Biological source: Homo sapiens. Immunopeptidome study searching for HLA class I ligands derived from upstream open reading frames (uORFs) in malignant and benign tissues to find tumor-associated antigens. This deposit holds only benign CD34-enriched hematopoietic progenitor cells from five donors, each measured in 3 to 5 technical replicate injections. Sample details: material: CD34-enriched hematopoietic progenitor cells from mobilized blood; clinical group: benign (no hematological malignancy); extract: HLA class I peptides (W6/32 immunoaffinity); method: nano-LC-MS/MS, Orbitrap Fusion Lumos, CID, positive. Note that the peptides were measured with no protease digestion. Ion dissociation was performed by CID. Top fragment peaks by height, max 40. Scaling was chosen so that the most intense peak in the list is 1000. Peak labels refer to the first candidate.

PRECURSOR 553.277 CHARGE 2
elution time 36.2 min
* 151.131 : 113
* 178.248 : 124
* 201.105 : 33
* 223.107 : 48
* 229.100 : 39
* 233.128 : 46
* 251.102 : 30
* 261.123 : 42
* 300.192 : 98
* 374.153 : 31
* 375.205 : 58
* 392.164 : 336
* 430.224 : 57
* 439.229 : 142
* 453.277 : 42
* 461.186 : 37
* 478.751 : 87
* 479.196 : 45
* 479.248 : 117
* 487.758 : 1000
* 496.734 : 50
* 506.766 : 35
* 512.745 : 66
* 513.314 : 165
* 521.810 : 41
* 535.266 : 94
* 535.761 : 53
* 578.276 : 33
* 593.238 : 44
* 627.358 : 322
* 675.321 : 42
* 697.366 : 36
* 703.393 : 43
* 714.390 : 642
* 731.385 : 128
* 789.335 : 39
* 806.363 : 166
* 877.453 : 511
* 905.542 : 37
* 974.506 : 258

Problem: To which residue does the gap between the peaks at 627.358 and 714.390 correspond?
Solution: The observed gap, 87.032, agrees with the residue mass of serine (S), 87.032.

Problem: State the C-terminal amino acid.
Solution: L/I (leucine or isoleucine).

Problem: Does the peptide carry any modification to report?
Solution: No, nothing to report.

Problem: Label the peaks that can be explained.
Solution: 201.11 is a2, 223.11 is internal YS-CO, 229.10 is b2, 233.13 is internal PY-CO, 251.10 is internal YS, 261.12 is internal PY, 300.19 is y3, 374.15 is b3-H2O, 392.16 is b3, 430.22 is y8-H2O++, 439.23 is y8++, 461.19 is b4-H2O, 478.75 is y9-H2O++, 479.20 is b4, 479.25 is y9-NH3++, 487.76 is y9++, 513.31 is y5, 593.24 is b5, 627.36 is y6, 675.32 is internal PYSNGR, 697.37 is y7-NH3, 714.39 is y7, 789.34 is b7-NH3, 806.36 is b7, 877.45 is y8, 974.51 is y9

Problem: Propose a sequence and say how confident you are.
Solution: MPYSNGRPAL - high, 99%

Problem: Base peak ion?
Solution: The ion y9++ gives the peak at m/z 487.758; it corresponds to the last 9 residues (PYSNGRPAL), charge 2+.

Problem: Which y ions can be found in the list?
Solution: y3, y5, y6, y7, y8 and y9.

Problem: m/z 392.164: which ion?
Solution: You are looking at b3 at m/z 392.164, which corresponds to the first 3 residues (MPY), charge 1+.